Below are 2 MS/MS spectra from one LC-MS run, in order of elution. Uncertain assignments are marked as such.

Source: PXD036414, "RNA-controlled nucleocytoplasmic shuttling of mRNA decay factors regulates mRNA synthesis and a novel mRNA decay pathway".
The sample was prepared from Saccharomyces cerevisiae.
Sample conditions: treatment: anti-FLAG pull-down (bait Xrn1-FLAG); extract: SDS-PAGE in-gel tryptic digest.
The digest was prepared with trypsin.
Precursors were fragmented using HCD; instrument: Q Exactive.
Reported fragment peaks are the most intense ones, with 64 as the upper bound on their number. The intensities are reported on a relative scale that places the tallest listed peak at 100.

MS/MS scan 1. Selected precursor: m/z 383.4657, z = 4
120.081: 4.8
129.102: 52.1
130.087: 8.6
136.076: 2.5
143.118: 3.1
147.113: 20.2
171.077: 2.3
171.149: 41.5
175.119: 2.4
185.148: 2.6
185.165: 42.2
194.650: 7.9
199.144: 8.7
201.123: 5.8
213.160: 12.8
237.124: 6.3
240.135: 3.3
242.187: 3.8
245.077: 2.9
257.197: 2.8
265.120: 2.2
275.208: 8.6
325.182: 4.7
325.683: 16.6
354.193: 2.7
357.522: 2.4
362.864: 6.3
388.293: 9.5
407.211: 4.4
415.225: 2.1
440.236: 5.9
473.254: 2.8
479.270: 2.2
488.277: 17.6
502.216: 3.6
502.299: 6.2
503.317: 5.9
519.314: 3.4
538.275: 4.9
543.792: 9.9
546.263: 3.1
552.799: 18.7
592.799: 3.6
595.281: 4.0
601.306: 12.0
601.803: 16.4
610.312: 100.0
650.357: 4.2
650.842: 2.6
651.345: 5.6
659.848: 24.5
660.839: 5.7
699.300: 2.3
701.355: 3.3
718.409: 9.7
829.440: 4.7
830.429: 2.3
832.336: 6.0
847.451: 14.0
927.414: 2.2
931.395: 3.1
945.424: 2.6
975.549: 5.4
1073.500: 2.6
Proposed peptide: IVVN(+0.98)EKESQDLKK
Estimated probability: 0.99
Alternative assignments: none
Modified residues: deamidation on N4 | Elemental formula: C66H115N17O24 | Theoretical neutral mass: 1529.8301 Da | Mass error: +2.4 ppm | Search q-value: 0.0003
Fragment matches:
y10^2 610.312
y1-H2O 129.102
a2 185.165
VV-CO internal 171.149
y11^2 659.848
y1 147.113
y9^2 552.799
y8^2 488.277
y10-NH3^2 601.803
y7 847.451
b2 213.160
y10-H2O^2 601.306
y9-H2O^2 543.792
y6 718.409
y3 388.293
VV internal 199.144
y2 275.208
y1-NH3 130.087
y3^2 194.650
y11^3 440.236
y4 503.317
y8 975.549
y7-H2O 829.440
y10^3 407.211
LK internal 242.187
N(+0.98)EKE internal 502.216
N(+0.98)E internal 245.077
y12^3 473.254
y2-H2O 257.197
y11-H2O^2 650.842
y7-NH3 830.429
y8-H2O^2 479.270
y7-H2O^2 415.225

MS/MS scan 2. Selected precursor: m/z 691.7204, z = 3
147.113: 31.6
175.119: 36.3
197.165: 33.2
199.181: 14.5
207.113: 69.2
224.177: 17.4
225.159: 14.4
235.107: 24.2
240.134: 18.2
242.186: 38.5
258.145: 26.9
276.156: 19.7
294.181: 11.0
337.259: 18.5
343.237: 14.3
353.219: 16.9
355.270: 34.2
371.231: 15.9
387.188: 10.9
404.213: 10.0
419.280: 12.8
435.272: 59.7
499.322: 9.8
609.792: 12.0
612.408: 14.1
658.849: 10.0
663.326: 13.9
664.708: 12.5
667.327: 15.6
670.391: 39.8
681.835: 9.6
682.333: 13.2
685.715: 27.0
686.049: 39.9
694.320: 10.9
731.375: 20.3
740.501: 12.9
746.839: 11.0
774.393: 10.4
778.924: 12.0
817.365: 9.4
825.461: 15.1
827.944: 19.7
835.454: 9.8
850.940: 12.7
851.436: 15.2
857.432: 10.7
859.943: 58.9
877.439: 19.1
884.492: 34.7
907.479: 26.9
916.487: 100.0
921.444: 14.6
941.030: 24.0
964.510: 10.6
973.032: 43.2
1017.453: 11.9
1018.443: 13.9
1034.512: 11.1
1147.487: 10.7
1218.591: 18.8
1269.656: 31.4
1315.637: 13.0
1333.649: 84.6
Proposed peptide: KLIGSIKPW(+15.99)LM(+15.99)EQLQEK
Estimated probability: 0.75
Alternative assignments: other [0.25]
Fragment matches:
y15^2 916.487
y10 1333.649
y14^2 859.943
y16^2 973.032
p-NH3^3 686.049
p-CH4SO^3 670.391
b2 242.186
y15-CH4SO^2 884.492
b3 355.270
y1 147.113
y10-CH4SO 1269.656
p-H2O^3 685.715
y2-H2O 258.145
y15-H2O^2 907.479
y16-CH4SO^2 941.030
y11^2 731.375
y14-CH4SO^2 827.944
y2 276.156
y9-H2O 1218.591
b3-H2O 337.259
b2-H2O 224.177
LIGS internal 371.231
y10^2 667.327
y14-NH3^2 851.436
y7 921.444
b2-NH3 225.159
b6 612.408
y10-H2O 1315.637
b7 740.501
b8^2 419.280
y14-H2O^2 850.940
y9-H2O^2 609.792
b13^2 778.924
y8 1034.512
y3-NH3 387.188
y7-CH4SO 857.432
y16-NH3^2 964.510
y6 774.393
y3 404.213
b5 499.322